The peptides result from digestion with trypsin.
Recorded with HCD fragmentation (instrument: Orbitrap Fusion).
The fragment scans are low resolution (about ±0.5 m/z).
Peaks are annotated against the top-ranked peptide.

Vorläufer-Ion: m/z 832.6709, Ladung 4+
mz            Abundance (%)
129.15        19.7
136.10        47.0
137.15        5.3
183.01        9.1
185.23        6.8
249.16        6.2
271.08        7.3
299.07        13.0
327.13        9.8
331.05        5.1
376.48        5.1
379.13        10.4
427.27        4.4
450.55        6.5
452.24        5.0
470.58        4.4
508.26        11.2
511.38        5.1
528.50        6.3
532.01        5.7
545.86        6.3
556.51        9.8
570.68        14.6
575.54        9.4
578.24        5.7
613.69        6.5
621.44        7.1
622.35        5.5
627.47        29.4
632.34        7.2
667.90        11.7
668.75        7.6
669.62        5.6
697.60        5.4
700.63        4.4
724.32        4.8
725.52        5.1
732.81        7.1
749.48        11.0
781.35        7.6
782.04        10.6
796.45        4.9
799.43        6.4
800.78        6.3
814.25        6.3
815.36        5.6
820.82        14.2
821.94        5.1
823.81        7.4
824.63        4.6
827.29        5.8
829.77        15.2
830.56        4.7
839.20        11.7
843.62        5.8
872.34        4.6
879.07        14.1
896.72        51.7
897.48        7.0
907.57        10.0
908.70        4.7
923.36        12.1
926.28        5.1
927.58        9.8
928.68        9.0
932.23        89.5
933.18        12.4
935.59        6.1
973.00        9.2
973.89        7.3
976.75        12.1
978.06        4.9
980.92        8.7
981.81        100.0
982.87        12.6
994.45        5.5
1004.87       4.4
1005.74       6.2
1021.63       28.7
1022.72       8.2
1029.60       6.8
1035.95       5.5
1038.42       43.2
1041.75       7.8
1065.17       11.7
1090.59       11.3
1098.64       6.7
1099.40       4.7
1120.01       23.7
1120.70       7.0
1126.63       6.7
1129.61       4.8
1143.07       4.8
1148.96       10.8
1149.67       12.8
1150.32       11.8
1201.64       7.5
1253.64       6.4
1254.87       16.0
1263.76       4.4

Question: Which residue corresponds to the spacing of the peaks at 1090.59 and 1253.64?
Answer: It works out to 163.05, which fits tyrosine (Y) (residue mass 163.06).

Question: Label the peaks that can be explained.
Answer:
* 379.13 = y3
* 508.26 = y4
* 621.44 = y5
* 749.48 = y6
* 907.57 = y8
* 1021.63 = y9
* 1149.67 = y10
* 575.54 = y10++
* 839.20 = y15++
* 896.72 = y16++
* 932.23 = y17++
* 981.81 = y18++
* 1038.42 = y19++
* 1120.01 = y20++
* 927.58 = b8
* 1090.59 = b9
* 1253.64 = b10
* 627.47 = b10++
* 1254.87 = b22++
* 796.45 = b7-H2O
* 136.10 = imm Y
* 908.70 = y8 isotope
* 1022.72 = y9 isotope

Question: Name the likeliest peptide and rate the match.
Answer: MKPEQEAIYYLVADDVEALKNSAQLEGFR
Confidence: 0.99